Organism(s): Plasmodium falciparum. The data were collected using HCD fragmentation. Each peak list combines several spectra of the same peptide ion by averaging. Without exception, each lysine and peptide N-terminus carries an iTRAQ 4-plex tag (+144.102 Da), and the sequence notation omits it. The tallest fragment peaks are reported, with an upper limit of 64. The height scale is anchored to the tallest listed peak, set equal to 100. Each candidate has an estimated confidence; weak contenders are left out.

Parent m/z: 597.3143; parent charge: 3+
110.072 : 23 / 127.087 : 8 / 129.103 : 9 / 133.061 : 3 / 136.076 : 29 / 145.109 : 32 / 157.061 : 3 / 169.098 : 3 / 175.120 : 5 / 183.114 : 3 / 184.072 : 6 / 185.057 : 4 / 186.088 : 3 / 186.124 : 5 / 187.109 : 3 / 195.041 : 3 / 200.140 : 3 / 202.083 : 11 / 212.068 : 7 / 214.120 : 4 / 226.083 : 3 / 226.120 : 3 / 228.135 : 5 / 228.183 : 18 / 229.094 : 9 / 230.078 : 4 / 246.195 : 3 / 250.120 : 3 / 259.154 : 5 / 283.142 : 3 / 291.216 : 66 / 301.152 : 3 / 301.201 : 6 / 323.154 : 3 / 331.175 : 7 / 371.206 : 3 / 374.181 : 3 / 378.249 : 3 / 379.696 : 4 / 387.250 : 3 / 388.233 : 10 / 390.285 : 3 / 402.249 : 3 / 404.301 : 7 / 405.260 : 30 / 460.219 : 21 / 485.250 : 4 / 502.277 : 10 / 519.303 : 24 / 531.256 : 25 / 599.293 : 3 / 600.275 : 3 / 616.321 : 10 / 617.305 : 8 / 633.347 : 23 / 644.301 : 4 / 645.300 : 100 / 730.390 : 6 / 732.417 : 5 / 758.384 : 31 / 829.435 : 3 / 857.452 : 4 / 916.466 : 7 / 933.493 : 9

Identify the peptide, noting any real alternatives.
GEEANIVSNVNNNK (prob. 99%)

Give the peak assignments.
291.22	y1+
405.26	y2+
519.30	y3+
633.35	y4+
732.42	y5+
933.49	y7+
730.39	y12++
331.18	b2+
460.22	b3+
531.26	b4+
645.30	b5+
758.38	b6+
857.45	b7+
387.25	y2-H2O+
388.23	y2-NH3+
502.28	y3-NH3+
616.32	y4-NH3+
829.44	y6-NH3+
916.47	y7-NH3+
617.31	a5+
169.10	internal VS-H2O
184.07	internal SN-H2O
186.09	internal AN
186.12	internal NV-CO
187.11	internal VS
200.14	internal NI-CO
202.08	internal SN
214.12	internal NV
228.14	internal NI
229.09	internal NN
283.14	internal VSN-H2O
301.15	internal VSN
145.11	cleaved tag

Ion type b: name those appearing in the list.
b2, b3, b4, b5, b6 and b7.

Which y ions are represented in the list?
y1, y2, y3, y4, y5, y7 and y12.